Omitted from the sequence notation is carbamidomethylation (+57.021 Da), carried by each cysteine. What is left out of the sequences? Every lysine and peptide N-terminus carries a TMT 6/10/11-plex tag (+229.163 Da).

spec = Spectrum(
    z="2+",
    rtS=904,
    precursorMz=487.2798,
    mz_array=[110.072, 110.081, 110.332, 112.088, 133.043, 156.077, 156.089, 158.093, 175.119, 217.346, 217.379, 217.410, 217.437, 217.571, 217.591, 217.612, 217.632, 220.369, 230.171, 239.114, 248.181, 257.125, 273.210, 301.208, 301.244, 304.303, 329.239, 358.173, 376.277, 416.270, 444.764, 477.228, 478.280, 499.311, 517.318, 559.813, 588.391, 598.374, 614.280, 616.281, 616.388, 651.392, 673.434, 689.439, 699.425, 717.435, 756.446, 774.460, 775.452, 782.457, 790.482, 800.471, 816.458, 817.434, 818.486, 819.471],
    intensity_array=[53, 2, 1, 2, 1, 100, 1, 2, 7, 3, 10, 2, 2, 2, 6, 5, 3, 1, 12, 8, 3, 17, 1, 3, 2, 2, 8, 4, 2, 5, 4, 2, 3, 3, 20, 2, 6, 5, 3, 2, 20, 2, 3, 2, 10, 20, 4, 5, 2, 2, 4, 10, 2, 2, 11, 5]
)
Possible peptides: {"VSTVTTH": 0.99}
Mods: only the fixed ones | Molecular formula: C39[13C]4H73N10[15N]O14 | Explained intensity: 75% | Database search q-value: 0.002 | Measured neutral mass: 972.545 Da | Termini: one end was not made by the enzyme | Order not fixed by the main ion series: none
Ion assignments: y(1) at 156.077, y(2) at 257.125, y(3) at 358.173, b(1) at 329.239, b(2) at 416.270, b(3) at 517.318, b(4) at 616.388, b(5) at 717.435, b(6) at 818.486, y(2)-H2O at 239.114, b(3)-H2O at 499.311, b(4)-H2O at 598.374, b(5)-H2O at 699.425, b(6)-H2O at 800.471, a(1) at 301.244, a(4) at 588.391, a(5) at 689.439, parent-H2O^2+ at 478.280, Imm-H at 110.072, intact tag at 230.171

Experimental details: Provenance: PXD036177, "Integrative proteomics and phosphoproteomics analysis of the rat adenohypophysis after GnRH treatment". Sample species: Rattus norvegicus. The sample: material: adenohypophysis; multiplexed conditions: negative control and GnRH (gonadorelin) treated. The protease used was trypsin. Instrument: Q Exactive HF (fragmentation by HCD).